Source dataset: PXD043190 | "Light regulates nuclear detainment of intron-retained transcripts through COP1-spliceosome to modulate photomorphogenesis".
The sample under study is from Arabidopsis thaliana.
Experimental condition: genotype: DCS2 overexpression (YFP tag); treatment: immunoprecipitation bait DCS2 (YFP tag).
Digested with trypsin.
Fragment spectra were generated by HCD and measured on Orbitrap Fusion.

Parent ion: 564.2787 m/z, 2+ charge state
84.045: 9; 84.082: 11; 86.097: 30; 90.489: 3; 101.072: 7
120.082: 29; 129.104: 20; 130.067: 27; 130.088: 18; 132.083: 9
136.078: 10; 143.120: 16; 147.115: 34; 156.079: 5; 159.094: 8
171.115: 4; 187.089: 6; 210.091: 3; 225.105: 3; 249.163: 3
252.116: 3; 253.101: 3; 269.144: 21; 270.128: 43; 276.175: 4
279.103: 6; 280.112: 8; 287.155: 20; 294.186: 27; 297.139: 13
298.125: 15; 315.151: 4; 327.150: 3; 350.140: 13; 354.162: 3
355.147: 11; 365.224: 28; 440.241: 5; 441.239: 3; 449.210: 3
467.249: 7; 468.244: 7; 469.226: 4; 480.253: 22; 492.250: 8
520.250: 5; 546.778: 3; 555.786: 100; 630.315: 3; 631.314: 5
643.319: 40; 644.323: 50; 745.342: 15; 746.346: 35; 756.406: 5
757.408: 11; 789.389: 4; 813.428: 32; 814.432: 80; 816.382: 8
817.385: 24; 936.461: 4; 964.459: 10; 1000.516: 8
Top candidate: QWGLYDAFK (prob. 0.99)
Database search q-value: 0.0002; Taxon: Arabidopsis thaliana
Peak annotations: immonium Q-NH3 84.045; immonium K-NH3 84.082; immonium L/I 86.097; a1 101.072; immonium F 120.082; y1-H2O 129.104; y1-NH3 130.088; immonium Y 136.078; y1 147.115; immonium W 159.094; y2-H2O 276.175; a2 287.155; y2 294.186; b2-H2O 297.139; b2-NH3 298.125; b2 315.151; internal YDA 350.140; b3-H2O 354.162; b3-NH3 355.147; y3 365.224; internal GLYD 449.210; b4-H2O 467.249; y4 480.253; b5-H2O 630.315; y5 643.319; b6-H2O 745.342; y6 756.406; y7 813.428; b7-H2O 816.382